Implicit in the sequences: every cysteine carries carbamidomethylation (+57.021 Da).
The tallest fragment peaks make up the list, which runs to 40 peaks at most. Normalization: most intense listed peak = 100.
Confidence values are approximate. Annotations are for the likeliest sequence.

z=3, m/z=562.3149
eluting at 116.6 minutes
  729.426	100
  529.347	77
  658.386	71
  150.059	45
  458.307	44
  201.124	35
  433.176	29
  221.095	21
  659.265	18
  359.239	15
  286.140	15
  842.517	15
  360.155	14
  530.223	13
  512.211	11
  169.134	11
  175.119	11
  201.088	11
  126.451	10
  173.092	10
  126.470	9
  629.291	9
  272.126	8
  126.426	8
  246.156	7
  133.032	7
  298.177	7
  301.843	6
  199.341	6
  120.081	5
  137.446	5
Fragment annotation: 175.119 = y1+ +R; 246.156 = y2+ +A; 359.239 = y3+ +L; 458.307 = y4+ +V; 529.347 = y5+ +A; 658.386 = y6+ +E; 729.426 = y7+ +A; 842.517 = y8+ +I; 286.140 = b3+ +DLG; 433.176 = b4+ +M(ox); 530.223 = b5+ +P; 629.291 = b6+ +V; 512.211 = b5-H2O+; 201.124 = a2+; 173.092 = internal AE-CO; 201.088 = internal AE; 272.126 = internal AEA; 298.177 = internal PVT
Ranked matches:
1) DLGM(ox)PVTLIAEAVLAR (confident, 99%)
Theoretical neutral mass: 1683.9229 Da
From protein: 6-phosphogluconate dehydrogenase, decarboxylating (SMACR_02832, A0A8S9A005)
Protein's organism: Sordaria macrospora
Observed mass: 1683.923 Da
Residues the ladder does not order: D1-G3, T7-L8

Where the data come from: The sample analysed here came from Sordaria macrospora. Enzyme used for proteolysis: trypsin.